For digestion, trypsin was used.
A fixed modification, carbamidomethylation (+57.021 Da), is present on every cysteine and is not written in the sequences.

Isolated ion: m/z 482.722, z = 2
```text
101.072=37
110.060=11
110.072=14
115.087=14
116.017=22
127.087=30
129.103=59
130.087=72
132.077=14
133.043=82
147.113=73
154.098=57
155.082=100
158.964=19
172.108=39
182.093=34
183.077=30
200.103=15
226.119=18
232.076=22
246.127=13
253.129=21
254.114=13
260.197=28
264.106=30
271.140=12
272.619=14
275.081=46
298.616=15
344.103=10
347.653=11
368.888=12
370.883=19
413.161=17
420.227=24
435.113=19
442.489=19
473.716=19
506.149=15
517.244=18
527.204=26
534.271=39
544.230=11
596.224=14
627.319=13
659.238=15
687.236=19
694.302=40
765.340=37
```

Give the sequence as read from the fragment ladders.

The precursor has m/z 482.722 and charge 2+, which gives a neutral mass of 963.429 Da.

y ladder from the C-terminus, baseline water + proton = 19.018:
y1 147.113: +128.095 = K
y2 260.197: +113.084 = L/I
y3 420.227: +160.030 = C(+57.02)
y4 534.271: +114.044 = N
y5 694.302: +160.031 = C(+57.02)
y6 765.340: +71.038 = A
Whole peptide (MH+) minus the last y ion: 199.10 = a gap that could be A + Q

b ladder as read from the N-terminus, with a proton (1.007) as the base:
b2 200.103: +199.096 = a gap that could be A + Q
b3 271.140: +71.037 = A

So far the sequence reads [199.096]ACNCLK, with masses in place of the unread parts. Read L as L or I.

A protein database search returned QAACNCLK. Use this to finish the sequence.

199.096 Da is QA, whose residues add up to 199.096.
Total: 963.427 Da calculated, 963.429 Da from the precursor.

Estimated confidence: 0.99
Peak assignments: a1 at 101.072, y1-H2O at 129.103, y1-NH3 at 130.087, imm(C(cam)) at 133.043, y1 at 147.113, a2 at 172.108, b2-H2O at 182.093, b2-NH3 at 183.077, b2 at 200.103, internal AC at 232.076, b3-H2O at 253.129, b3-NH3 at 254.114, y2 at 260.197, b3 at 271.140, internal CN at 275.081, y5(2+) at 347.653, b4-H2O at 413.161, y3 at 420.227, internal CNC at 435.113, p-H2O(2+) at 473.716, internal ACNC at 506.149, y4-NH3 at 517.244, b5-H2O at 527.204, y4 at 534.271, b6-H2O at 687.236, y5 at 694.302, y6 at 765.340